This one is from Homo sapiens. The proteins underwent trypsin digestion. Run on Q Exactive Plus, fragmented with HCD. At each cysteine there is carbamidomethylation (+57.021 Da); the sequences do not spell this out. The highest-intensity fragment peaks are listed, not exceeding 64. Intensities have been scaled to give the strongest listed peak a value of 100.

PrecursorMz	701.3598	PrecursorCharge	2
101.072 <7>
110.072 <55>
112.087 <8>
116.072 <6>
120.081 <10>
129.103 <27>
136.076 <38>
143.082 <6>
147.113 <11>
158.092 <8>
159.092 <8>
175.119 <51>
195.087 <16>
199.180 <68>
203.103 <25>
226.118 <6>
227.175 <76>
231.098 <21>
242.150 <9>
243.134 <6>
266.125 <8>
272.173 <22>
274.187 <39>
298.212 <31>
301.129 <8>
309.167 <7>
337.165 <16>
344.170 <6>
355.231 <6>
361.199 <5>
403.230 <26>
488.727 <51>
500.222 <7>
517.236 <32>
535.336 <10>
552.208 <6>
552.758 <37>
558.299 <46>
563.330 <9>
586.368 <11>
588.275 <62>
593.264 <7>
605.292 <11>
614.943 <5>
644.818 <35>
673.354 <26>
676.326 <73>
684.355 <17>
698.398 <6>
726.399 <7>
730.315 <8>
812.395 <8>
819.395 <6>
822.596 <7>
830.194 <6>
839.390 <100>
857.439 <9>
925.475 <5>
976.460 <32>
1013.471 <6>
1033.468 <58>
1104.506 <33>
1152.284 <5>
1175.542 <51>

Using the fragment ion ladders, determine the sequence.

The precursor ion (m/z 701.3598, charge 2+) has a neutral mass of 1400.705 Da.

The y series goes from the C-terminus, and its starting value is water plus a proton (19.018):
y1 175.119: +156.101 = R
y2 274.187: +99.068 = V
y3 403.230: +129.043 = E
y5 605.292: +202.062 = a gap that could be A + M, or D + S
y6 676.326: +71.034 = A
y7 839.390: +163.064 = Y
y9 1033.468: +194.078 = a gap that could be G + H
y10 1104.506: +71.038 = A
y11 1175.542: +71.036 = A
How far from the last y ion to MH+? 226.17 = possibly L/I + L/I

b ions: N-terminus first, starting mass one proton (1.007):
b2 227.175: +226.168 = possibly L/I + L/I
b3 298.212: +71.037 = A
b? 563.330: +265.118 = a gap that could be H + Q
b? 726.399: +163.069 = Y

Combined: <226.168>AA<194.078>YA<202.062>EVR. These steps give only the mass of each gap.

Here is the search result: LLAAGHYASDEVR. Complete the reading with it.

226.168 = LL (calculated 226.168)
194.078 = GH (calculated 194.080)
202.062 = SD (calculated 202.059)
Whole peptide: calculated 1400.705 Da, measured 1400.705.

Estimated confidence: 99%
Assigned peaks: imm(H) = 110.072, imm(R-NH3) = 112.087, imm(Y) = 136.076, int AA = 143.082, y1-NH3 = 158.092, y1 = 175.119, int GH = 195.087, a2 = 199.180, b2 = 227.175, int AGH = 266.125, y2 = 274.187, b3 = 298.212, int HY = 301.129, int AAGH = 337.165, y3 = 403.230, y8 2+ = 488.727, y9 2+ = 517.236, a6 = 535.336, y10 2+ = 552.758, b6 = 563.330, y11 2+ = 588.275, y5 = 605.292, y12 2+ = 644.818, y6 = 676.326, a7 = 698.398, b7 = 726.399, y7 = 839.390, y9 = 1033.468, y10 = 1104.506, y11 = 1175.542